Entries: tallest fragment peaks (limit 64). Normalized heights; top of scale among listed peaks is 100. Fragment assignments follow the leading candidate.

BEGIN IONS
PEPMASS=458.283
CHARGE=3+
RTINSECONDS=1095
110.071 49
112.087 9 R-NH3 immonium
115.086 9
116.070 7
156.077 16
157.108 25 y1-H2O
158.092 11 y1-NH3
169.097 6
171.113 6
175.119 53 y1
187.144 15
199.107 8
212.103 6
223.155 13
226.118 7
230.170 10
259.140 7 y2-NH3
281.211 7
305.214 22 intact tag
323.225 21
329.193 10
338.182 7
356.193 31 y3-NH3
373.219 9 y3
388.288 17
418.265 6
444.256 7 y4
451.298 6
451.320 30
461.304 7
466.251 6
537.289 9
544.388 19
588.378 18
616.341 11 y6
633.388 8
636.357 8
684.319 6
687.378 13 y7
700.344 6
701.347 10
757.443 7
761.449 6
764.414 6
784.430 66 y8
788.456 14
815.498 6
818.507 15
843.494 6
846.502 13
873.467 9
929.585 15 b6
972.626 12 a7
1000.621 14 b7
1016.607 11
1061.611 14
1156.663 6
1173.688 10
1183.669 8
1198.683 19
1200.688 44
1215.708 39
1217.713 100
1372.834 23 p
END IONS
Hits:
#1 RK[+304.2071]PAATAPTR (99%)
Modifications: a TMTpro tag on K2 | Elemental formula: C53[13C]7H106N18[15N]2O16 | Bond coverage: 6 of 9 | Protein: MKIAA3013 protein (Scaf11, Q6ZPE9) | Taxon: Mus musculus | Measured neutral mass: 1371.827 Da

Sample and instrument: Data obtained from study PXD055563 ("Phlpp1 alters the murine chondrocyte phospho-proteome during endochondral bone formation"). Taxonomy: Mus musculus. Sample details: material: chondrocytes; extract: total protein (unenriched); fraction: 09. Cleavage enzyme: trypsin. Mass spectrometer: Orbitrap Fusion Lumos.